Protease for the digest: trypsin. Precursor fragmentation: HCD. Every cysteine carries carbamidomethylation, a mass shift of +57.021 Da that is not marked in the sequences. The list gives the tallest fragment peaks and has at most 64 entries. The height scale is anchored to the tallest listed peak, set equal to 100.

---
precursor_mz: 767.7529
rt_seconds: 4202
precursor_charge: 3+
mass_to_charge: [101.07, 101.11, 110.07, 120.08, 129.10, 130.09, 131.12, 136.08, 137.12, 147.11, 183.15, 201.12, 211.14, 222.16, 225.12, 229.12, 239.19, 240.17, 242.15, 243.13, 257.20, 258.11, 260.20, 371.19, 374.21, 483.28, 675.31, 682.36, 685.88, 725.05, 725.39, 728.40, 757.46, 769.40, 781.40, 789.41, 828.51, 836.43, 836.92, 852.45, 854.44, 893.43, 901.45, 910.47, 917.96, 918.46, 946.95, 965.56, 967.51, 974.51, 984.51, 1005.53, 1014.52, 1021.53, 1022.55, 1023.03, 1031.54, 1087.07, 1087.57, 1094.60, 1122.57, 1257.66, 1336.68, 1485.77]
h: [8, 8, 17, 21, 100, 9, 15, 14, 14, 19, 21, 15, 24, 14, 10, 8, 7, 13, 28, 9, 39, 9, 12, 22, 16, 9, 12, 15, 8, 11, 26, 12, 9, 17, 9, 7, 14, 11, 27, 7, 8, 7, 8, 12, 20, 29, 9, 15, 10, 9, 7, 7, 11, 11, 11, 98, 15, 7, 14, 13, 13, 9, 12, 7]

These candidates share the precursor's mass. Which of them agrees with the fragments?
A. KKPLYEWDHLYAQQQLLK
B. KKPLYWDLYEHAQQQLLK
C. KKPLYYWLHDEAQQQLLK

Choice B, KKPLYWDLYEHAQQQLLK.

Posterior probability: 0.99
Peak identities: 147.11 is y1 | 260.20 is y2 | 757.46 is y6 | 828.51 is y7 | 965.56 is y8 | 483.28 is y8 2+ | 1094.60 is y9 | 1257.66 is y10 | 685.88 is y11 2+ | 1485.77 is y12 | 836.43 is y13 2+ | 917.96 is y14 2+ | 974.51 is y15 2+ | 1023.03 is y16 2+ | 682.36 is y16 3+ | 1087.07 is y17 2+ | 725.05 is y17 3+ | 257.20 is b2 | 129.10 is b2 2+ | 1336.68 is b10 | 836.92 is b13 2+ | 1021.53 is b16 2+ | 130.09 is y1-NH3 | 1014.52 is y16-NH3 2+ | 239.19 is b2-H2O | 240.17 is b2-NH3 | 101.11 is a1 | 183.15 is PL-CO internal | 201.12 is DL-CO internal | 211.14 is PL internal | 229.12 is DL internal | 242.15 is QL internal | 374.21 is PLY internal | 675.31 is PLYWD internal | 101.07 is imm(Q) | 110.07 is imm(H) | 136.08 is imm(Y) | 725.39 is y17 3+ 13C | 918.46 is y14 2+ 13C | 1087.57 is y17 2+ 13C